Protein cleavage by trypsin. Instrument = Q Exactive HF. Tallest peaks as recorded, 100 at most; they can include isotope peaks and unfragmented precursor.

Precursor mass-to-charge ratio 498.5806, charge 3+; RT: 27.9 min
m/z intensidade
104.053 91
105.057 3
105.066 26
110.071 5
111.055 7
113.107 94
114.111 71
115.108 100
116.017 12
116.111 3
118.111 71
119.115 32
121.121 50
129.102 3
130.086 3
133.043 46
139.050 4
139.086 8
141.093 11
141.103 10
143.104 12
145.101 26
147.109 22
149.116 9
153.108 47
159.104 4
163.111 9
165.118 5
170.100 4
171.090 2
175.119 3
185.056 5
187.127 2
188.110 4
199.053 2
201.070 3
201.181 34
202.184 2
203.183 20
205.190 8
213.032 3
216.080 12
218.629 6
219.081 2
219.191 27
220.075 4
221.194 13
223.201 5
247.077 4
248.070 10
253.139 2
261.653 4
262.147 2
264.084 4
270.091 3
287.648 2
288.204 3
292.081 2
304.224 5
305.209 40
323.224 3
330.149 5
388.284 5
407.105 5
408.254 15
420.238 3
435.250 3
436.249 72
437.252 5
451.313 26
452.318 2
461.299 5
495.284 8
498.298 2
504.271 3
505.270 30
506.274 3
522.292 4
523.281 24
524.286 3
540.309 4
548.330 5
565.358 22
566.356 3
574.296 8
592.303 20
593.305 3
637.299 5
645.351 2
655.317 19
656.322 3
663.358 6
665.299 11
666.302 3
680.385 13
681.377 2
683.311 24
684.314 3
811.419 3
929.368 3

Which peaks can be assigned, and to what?
451.313 → y1 +K(+304.21)
565.358 → y2 +N
680.385 → y3 +D
811.419 → y4 +M
436.249 → b1 +(+304.21)-M
523.281 → b2 +S
683.311 → b3 +C(+57.02)
929.368 → b5 +MD
548.330 → y2-NH3
663.358 → y3-NH3
505.270 → b2-H2O
665.299 → b3-H2O
408.254 → a1
495.284 → a2
655.317 → a3
104.053 → M immonium
133.043 → C(cam) immonium
305.209 → cleaved tag
113.107 → reporter ion
114.111 → reporter ion
115.108 → reporter ion
116.111 → reporter ion
118.111 → reporter ion
119.115 → reporter ion
121.121 → reporter ion
105.057 → M immonium+i
437.252 → b1+i
452.318 → y1+i
506.274 → b2-H2O+i
524.286 → b2+i
566.356 → y2+i
656.322 → a3+i
666.302 → b3-H2O+i
684.314 → b3+i

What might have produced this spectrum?
* (+304.21)-MSC(+57.02)MDNK(+304.21), 99%

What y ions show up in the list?
y1, y2, y3 and y4.